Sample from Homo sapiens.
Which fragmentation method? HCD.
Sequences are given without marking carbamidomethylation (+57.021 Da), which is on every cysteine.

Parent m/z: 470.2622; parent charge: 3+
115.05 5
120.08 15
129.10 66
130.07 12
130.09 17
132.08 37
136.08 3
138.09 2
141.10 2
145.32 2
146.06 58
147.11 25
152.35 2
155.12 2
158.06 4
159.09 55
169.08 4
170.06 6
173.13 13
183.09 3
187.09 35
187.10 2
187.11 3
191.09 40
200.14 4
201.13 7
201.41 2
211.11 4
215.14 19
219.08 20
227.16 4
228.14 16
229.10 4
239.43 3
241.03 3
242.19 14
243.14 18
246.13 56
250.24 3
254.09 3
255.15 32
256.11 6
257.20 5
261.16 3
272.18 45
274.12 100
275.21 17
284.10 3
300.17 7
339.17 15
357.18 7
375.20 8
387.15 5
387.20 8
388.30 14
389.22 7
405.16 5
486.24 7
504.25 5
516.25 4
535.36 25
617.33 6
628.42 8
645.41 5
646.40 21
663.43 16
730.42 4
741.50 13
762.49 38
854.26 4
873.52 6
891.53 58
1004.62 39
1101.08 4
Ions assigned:
129.10 → y1-18
891.53 → y7
159.09 → W immonium
191.09 → a2
1004.62 → y8
762.49 → y6
147.11 → y1
535.36 → y4
646.40 → y5-17
219.08 → b2
275.21 → y2
130.09 → y1-17
663.43 → y5
120.08 → F immonium
339.17 → int(EVQ-18)
388.30 → y3
375.20 → int(VQF)
387.20 → int(SWI)
389.22 → int(QFL)
357.18 → int(EVQ)
873.52 → y7-18
387.15 → b3-18
504.25 → int(EVQF)
257.20 → y2-18
405.16 → b3
516.25 → int(SWIE)
Putative IDs:
1. MSWIEVQFLKK (99%)
Modified residues: none | Calculated monoisotopic mass: 1407.7584 Da | Precursor mass error: +4.5 ppm | Intensity explained: 47% | Bonds covered: 9 of 10